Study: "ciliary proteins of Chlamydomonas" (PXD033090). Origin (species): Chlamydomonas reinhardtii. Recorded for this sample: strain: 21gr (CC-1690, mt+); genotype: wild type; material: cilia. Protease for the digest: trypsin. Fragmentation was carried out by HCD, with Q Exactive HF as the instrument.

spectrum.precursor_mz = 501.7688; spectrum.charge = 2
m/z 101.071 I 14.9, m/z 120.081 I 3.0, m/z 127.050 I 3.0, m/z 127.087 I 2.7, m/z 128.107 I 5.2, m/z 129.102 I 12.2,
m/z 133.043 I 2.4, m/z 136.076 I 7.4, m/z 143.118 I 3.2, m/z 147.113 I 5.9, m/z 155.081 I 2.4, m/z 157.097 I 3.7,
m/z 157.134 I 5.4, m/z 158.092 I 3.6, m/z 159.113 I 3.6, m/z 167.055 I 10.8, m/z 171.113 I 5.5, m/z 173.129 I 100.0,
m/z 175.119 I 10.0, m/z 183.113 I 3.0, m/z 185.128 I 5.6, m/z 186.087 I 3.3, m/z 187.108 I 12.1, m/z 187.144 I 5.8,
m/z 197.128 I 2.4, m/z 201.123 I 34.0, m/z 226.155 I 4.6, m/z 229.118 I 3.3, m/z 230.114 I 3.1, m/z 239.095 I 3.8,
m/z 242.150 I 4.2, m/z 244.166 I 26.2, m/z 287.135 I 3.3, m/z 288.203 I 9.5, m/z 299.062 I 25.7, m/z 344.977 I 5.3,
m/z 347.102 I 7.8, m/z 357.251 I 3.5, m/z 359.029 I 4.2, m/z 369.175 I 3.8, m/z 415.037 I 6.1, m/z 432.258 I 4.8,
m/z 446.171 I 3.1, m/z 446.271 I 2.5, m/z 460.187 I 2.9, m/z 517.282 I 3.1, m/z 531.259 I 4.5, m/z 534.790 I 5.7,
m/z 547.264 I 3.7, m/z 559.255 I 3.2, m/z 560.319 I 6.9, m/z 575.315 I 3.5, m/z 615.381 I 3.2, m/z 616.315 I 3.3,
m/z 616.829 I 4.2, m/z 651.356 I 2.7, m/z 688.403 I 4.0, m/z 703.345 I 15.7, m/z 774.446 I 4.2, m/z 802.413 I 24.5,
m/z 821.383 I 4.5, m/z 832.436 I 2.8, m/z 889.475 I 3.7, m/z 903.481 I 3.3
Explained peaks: {"147.113": "y1", "244.166": "y2", "357.251": "y3", "517.282": "y4", "703.345": "y6", "802.413": "y7", "201.123": "b2", "129.102": "y1-H2O", "226.155": "y2-H2O", "183.113": "b2-H2O", "173.129": "a2", "157.097": "internal VG", "347.102": "internal GEC[Carbamidomethyl]", "446.171": "internal VGEC[Carbamidomethyl]", "460.187": "internal GEC[Carbamidomethyl]L", "133.043": "Imm-C(cam)"}
Top hit: TVVGEC[Carbamidomethyl]LPK
Estimated probability: 0.99
Lower-ranked matches: none in contention
Modified residues: carbamidomethylation on C6; Formula: C43H75N11O14S; Precursor error: +1.5 ppm; Bond coverage: 6 of 8; Species: Chlamydomonas reinhardtii; Precursor neutral mass: 1001.523 Da; Residues whose order the peaks leave open: T1-V2, G4-E5